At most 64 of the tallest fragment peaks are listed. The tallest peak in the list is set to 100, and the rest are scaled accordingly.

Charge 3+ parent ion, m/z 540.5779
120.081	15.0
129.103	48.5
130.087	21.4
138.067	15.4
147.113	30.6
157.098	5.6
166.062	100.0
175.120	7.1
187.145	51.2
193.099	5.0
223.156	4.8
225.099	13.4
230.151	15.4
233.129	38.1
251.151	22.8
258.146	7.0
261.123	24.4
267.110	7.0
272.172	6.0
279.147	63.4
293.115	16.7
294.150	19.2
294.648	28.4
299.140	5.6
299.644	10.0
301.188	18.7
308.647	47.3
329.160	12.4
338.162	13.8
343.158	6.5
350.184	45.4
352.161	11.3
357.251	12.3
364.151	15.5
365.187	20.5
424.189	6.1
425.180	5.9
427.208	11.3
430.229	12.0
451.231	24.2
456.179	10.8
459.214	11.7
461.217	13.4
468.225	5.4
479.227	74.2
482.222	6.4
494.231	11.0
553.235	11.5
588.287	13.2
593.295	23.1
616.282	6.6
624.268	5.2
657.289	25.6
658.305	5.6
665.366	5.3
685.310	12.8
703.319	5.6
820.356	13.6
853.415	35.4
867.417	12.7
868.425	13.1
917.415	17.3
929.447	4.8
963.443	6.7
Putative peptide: [+27.9949]-HLAEHSPYYEAM[+15.9949]K [fairly high]
Modified residues: formylation on the N-terminus and oxidation on M12
Formula: C72H102N18O23S
Calculated monoisotopic mass: 1618.7086 Da
Bonds covered: 12 of 12
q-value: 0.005
Source protein: Heat shock protein 75 kDa, mitochondrial (TRAP1, Q12931)
Protein positions: 506-518
Measured neutral mass: 1618.712 Da
Marked peaks: 147.113 -> y1 | 294.150 -> y2 | 365.187 -> y3 | 494.231 -> y4 | 657.289 -> y5 | 820.356 -> y6 | 917.415 -> y7 | 459.214 -> y7++ | 424.189 -> y10+++ | 166.062 -> b1 | 279.147 -> b2 | 350.184 -> b3 | 479.227 -> b4 | 616.282 -> b5 | 308.647 -> b5++ | 703.319 -> b6 | 352.161 -> b6++ | 963.443 -> b8 | 482.222 -> b8++ | 129.103 -> y1-H2O | 130.087 -> y1-NH3 | 230.151 -> y2-CH4SO | 301.188 -> y3-CH4SO | 430.229 -> y4-CH4SO | 593.295 -> y5-CH4SO | 853.415 -> y7-CH4SO | 427.208 -> y7-CH4SO++ | 461.217 -> b4-H2O | 299.644 -> b5-H2O++ | 685.310 -> b6-H2O | 343.158 -> b6-H2O++ | 138.067 -> a1 | 251.151 -> a2 | 451.231 -> a4 | 225.099 -> HS internal | 233.129 -> PY-CO internal | 261.123 -> PY internal | 267.110 -> EH internal | 293.115 -> YE internal | 364.151 -> YEA internal | 425.180 -> AEHS internal | 456.179 -> YYE internal | 553.235 -> PYYE internal | 624.268 -> PYYEA internal

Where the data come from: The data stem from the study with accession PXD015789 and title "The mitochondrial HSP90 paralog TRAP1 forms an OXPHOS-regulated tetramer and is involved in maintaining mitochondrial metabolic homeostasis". Organism(s): Homo sapiens. Conditions of this sample: strain: HEK293T; material: mitochondrial lysate pull-down; treatment: bait: TRAP1 ΔStrap (hyperactive ATPase). The protease here was trypsin. The fragmentation method was HCD, and the measurements were made on Q Exactive.